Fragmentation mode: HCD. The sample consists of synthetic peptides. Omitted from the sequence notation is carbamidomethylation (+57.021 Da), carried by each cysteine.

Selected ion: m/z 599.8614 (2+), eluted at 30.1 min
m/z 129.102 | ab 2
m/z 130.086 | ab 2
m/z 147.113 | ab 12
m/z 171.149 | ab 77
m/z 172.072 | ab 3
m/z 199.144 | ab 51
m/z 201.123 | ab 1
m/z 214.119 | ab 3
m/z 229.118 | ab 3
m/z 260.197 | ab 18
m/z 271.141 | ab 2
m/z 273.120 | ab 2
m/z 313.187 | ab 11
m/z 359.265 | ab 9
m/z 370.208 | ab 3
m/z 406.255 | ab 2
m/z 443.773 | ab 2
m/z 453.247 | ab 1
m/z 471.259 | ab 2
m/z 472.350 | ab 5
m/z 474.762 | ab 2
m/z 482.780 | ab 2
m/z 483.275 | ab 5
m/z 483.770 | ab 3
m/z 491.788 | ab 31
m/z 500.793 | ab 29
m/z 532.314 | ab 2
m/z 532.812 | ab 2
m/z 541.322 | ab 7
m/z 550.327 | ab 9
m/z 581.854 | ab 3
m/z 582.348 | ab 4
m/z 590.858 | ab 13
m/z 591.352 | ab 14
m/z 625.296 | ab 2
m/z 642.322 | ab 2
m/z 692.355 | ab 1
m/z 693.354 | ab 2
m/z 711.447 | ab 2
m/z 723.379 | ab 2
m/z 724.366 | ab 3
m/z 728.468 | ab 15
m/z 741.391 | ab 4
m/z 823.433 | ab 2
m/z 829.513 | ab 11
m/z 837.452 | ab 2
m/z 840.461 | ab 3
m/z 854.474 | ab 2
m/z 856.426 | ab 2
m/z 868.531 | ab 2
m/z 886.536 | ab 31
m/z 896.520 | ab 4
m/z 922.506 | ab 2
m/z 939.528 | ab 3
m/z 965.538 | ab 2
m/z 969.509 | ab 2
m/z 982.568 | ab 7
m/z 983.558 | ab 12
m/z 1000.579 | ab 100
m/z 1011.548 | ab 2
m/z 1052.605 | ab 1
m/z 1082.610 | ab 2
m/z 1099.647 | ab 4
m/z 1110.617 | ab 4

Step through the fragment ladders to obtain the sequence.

The precursor m/z of 599.8614 at charge 2+ translates to a neutral mass of 1197.708 Da.

y ladder, starting at 19.018 for water plus a proton, read from the C-terminus:
y1 147.113: +128.095 = K
y2 260.197: +113.084 = L/I
y3 359.265: +99.068 = V
y4 472.350: +113.085 = L/I
y6 728.468: +256.118 = a gap consistent with Q + Q
y7 829.513: +101.045 = T
y8 886.536: +57.023 = G
y9 1000.579: +114.043 = N
y10 1099.647: +99.068 = V
Gap from the last y ion to MH+: 99.07 = V

Here is the b series, read from the N-terminus and starting from a proton (1.007):
b2 199.144: +198.137 = a gap consistent with V + V
b3 313.187: +114.043 = N
b4 370.208: +57.021 = G
b5 471.259: +101.051 = T
b ion 840.461: +369.202 = a gap, not read here
b ion 939.528: +99.067 = V
b ion 1052.605: +113.077 = L/I
MH+ - H2O - last b ion: 128.10 = K

That gives VVNGT<gap 256.118>LVLK; these steps do not settle the rest. Read L as L or I.

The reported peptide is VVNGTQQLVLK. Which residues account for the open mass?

Gap 256.118 -> QQ (256.117)
Total: 1197.708 Da calculated, 1197.708 Da from the precursor.

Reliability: 99%
Peak identities: y9 = 1000.58, a2 = 171.15, b2 = 199.14, y8 = 886.54, y9-H2O^2 = 491.79, y9^2 = 500.79, y2 = 260.20, y6 = 728.47, parent-NH3^2 = 591.35, parent-H2O^2 = 590.86, y1 = 147.11, y9-NH3 = 983.56, b3 = 313.19, y7 = 829.51, y10^2 = 550.33, y3 = 359.27, y9-H2O = 982.57, y10-H2O^2 = 541.32, y4 = 472.35, y10 = 1099.65, int. VN = 214.12, b8 = 840.46, b9 = 939.53, int. NG = 172.07, b4 = 370.21, y8-H2O = 868.53, int. NGT = 273.12, y7-H2O^2 = 406.26, y1-H2O = 129.10, b8-NH3 = 823.43, b5 = 471.26, y1-NH3 = 130.09, y6-NH3 = 711.45, int. VNG = 271.14, y8^2 = 443.77, b9-NH3 = 922.51, b5-H2O = 453.25, b10 = 1052.61